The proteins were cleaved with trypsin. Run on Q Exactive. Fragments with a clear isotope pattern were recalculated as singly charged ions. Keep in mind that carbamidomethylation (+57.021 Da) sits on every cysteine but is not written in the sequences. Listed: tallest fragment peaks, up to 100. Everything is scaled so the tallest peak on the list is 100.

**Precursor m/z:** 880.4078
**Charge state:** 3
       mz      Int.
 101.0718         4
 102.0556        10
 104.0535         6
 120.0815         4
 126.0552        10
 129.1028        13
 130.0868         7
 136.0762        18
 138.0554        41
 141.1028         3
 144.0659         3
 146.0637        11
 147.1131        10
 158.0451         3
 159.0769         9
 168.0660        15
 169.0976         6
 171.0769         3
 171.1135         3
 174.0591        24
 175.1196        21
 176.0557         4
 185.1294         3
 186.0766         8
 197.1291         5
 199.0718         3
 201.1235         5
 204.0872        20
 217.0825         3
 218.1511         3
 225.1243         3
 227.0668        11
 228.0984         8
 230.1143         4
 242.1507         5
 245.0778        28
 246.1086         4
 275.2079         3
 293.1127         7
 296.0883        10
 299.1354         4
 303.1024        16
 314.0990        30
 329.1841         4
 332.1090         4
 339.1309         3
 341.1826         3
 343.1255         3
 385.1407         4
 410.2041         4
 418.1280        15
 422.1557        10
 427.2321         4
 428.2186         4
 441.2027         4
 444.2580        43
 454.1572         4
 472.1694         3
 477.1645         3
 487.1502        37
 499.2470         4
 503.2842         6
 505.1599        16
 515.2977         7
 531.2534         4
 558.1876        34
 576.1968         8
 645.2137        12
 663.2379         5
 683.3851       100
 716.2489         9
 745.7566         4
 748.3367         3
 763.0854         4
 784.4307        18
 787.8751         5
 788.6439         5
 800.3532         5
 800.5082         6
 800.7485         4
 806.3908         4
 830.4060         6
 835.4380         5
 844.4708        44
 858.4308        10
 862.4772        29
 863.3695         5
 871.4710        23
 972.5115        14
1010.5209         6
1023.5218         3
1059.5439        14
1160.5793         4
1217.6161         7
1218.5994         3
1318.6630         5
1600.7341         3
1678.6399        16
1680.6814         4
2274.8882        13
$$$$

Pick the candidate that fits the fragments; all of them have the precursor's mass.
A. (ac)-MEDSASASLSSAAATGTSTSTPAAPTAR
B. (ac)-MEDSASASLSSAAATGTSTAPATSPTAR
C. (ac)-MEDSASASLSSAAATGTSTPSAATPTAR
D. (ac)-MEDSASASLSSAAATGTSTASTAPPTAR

A, i.e. (ac)-MEDSASASLSSAAATGTSTSTPAAPTAR. How many b and y ions does each candidate match? 17 for A, 14 for B, 14 for C and 14 for D.

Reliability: 0.99
Peak assignments: 102.0556: imm E, 104.0535: imm M, 141.1028: internal-PA-28, 146.0637: a1, 159.0769: internal-SA, 169.0976: internal-PA, 174.0591: b1, 175.1196: y1, 201.1235: internal-SL, 217.0825: internal-ED-28, 227.0668: internal-ED-18, 228.0984: internal-SAS-18, 230.1143: internal-ASA, 245.0778: internal-ED, 246.1086: internal-SAS, 303.1024: b2, 314.0990: internal-EDS-18, 332.1090: internal-EDS, 341.1826: internal-TPAA, 418.1280: b3, 427.2321: y4-17, 444.2580: y4, 477.1645: a4, 487.1502: b4-18, 505.1599: b4, 515.2977: y5, 558.1876: b5-18, 576.1968: b5, 645.2137: b6-18, 663.2379: b6, 683.3851: y7, 716.2489: b7-18, 784.4307: y8, 871.4710: y9, 972.5115: y10, 1023.5218: y23-18^2+, 1059.5439: y11, 1160.5793: y12, 1217.6161: y13, 1318.6630: y14